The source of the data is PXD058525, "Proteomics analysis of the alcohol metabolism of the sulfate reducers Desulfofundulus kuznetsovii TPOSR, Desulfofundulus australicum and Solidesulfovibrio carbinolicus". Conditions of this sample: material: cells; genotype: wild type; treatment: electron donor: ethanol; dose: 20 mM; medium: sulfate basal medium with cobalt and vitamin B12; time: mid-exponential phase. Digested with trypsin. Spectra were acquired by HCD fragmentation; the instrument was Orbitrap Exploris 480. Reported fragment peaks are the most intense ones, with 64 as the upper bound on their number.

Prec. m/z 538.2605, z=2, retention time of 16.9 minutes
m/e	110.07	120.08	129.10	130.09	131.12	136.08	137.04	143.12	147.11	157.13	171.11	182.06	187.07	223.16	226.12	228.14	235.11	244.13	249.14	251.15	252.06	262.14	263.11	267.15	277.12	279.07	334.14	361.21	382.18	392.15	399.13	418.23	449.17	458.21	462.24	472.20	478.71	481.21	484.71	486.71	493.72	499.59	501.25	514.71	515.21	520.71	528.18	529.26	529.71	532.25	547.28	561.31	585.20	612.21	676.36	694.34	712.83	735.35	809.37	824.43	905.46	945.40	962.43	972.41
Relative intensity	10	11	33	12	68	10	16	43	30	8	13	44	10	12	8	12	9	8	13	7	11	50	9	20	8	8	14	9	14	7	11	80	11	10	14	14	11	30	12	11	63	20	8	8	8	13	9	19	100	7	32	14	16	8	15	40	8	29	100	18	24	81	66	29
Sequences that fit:
1. IH[Oxidation]DFEGVDK | very likely, 90%
PTMs: oxidation on H2
Elemental formula: C47H70N12O17
Calculated monoisotopic mass: 1074.4982 Da
Precursor mass error: +7.7 ppm
Cleavages seen: 8 of 8
Measured neutral mass: 1074.506 Da
Order not fixed by the main ion series: none
Fragment assignments: 147.11 y1; 262.14 y2; 361.21 y3; 418.23 y4; 547.28 y5; 694.34 y6; 809.37 y7; 962.43 y8; 267.15 b2; 382.18 b3; 129.10 y1-H2O; 130.09 y1-NH3; 244.13 y2-H2O; 945.40 y8-NH3; 249.14 b2-H2O; 187.07 EG internal; 235.11 DF-CO internal; 263.11 DF internal; 277.12 FE internal; 334.14 FEG internal; 392.15 DFE internal; 449.17 DFEG internal; 110.07 imm(H); 120.08 imm(F)